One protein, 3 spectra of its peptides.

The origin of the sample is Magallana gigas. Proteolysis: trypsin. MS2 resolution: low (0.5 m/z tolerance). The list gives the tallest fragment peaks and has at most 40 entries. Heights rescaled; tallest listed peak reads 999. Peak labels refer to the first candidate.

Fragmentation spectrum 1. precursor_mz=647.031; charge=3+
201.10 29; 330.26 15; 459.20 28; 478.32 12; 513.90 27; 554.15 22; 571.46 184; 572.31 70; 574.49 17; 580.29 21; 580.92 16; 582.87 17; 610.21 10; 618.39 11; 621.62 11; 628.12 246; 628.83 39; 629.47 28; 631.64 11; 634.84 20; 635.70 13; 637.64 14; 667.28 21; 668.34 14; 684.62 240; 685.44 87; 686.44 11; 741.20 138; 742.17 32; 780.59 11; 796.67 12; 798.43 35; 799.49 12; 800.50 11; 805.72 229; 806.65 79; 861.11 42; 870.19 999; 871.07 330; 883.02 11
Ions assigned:
513.90,y9++
571.46,y10++ +D
628.12,y11++ +L
684.62,y12++ +L
741.20,y13++ +L
805.72,y14++ +E
870.19,y15++ +E
580.29,y15+++
201.10,b2 +SL
459.20,b4 +EE
572.31,b5 +L
798.43,b7 +LL
861.11,y15-H2O++
667.28,b6-H2O
799.49,b7 iso1
Proposed sequence: SLEELLLDANQLKDLPK, probability 99%

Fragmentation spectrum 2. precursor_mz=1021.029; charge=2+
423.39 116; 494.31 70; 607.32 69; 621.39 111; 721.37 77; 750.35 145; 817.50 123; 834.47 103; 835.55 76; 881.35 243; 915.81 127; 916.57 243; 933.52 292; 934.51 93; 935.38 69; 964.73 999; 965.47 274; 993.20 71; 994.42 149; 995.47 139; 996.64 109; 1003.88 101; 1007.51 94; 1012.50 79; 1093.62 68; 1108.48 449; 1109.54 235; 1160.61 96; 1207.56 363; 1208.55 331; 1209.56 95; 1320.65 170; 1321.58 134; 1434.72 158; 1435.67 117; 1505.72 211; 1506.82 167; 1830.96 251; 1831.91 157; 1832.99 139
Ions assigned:
621.39,y5
750.35,y6 +E
881.35,y7 +M
994.42,y8 +L
1108.48,y9 +N
1207.56,y10 +V
1320.65,y11 +L
1434.72,y12 +N
1505.72,y13 +A
1830.96,y16 +PEV
915.81,y16++
964.73,y17++ +P
607.32,b6
721.37,b7 +N
834.47,b8 +L
933.52,b9 +V
1160.61,b11 +NL
817.50,b8-NH3
934.51,b9 iso1
1109.54,y9 iso1
1208.55,y10 iso1
1321.58,y11 iso1
1435.67,y12 iso1
1506.82,y13 iso1
1831.91,y16 iso1
Proposed sequence: LPPEVANLVNLMEMDISR, probability 99%

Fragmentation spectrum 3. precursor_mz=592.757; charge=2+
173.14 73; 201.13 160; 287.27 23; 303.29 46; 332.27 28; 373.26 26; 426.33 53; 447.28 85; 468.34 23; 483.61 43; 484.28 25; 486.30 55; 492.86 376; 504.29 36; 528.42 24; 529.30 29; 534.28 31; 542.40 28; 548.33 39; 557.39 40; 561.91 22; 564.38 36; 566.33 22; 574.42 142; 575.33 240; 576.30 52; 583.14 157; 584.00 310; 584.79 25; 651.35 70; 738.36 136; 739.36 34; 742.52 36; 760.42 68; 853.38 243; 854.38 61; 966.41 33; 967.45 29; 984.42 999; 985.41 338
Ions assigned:
564.38,y5
651.35,y6 +S
738.36,y7 +S
853.38,y8 +D
984.42,y9 +M
492.86,y9++
542.40,y10++ +V
201.13,b2 +TV
332.27,b3 +M
447.28,b4 +D
534.28,b5 +S
966.41,y9-H2O
173.14,a2
584.00,prec-H2O++
739.36,y7 iso1
854.38,y8 iso1
985.41,y9 iso1
Proposed sequence: TVMDSSNDTSK, probability 99%

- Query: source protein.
  Protein lap4 (CGI_10025025, K1QIL3).